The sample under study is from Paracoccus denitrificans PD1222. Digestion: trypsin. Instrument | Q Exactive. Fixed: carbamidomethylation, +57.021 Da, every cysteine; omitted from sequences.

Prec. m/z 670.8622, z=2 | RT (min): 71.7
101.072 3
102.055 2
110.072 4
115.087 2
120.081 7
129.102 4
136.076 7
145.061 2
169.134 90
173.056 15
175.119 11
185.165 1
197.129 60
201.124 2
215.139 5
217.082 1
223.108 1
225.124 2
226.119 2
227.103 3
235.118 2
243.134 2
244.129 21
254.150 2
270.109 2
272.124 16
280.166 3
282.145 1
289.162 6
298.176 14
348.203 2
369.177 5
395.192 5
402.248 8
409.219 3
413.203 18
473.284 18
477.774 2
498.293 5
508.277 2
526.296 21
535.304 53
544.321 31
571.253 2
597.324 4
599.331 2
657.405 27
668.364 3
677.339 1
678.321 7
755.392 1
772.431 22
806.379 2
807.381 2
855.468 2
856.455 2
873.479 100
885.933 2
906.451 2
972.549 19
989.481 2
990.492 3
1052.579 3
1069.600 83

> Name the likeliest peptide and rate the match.
DGVPVTDLAALNR (prob. 0.99)

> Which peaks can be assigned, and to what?
a(2) 145.061; internal VP-CO 169.134; b(2) 173.056; y(1) 175.119; internal VP 197.129; internal VT 201.124; internal TD 217.082; a(3) 244.129; internal GVP 254.150; b(3) 272.124; internal PVT-H2O 280.166; y(2) 289.162; internal PVT 298.176; b(4) 369.177; y(3) 402.248; internal PVTD 413.203; y(4) 473.284; y(9)-H2O^2 477.774; y(10)-H2O^2 526.296; y(10)^2 535.304; y(5) 544.321; internal PVTDLA 597.324; y(6) 657.405; y(7) 772.431; y(8)-H2O 855.468; y(8)-NH3 856.455; y(8) 873.479; y(9) 972.549; y(10) 1069.600
Likely also present: HPIPPGFGDALVQPGDYAR/3 at m/z 669.67, with b(2) 235.118; b(3) 348.203; y(3) 409.219; b(6) 599.331; y(6) 678.321; y(7) 806.379; b(10) 989.481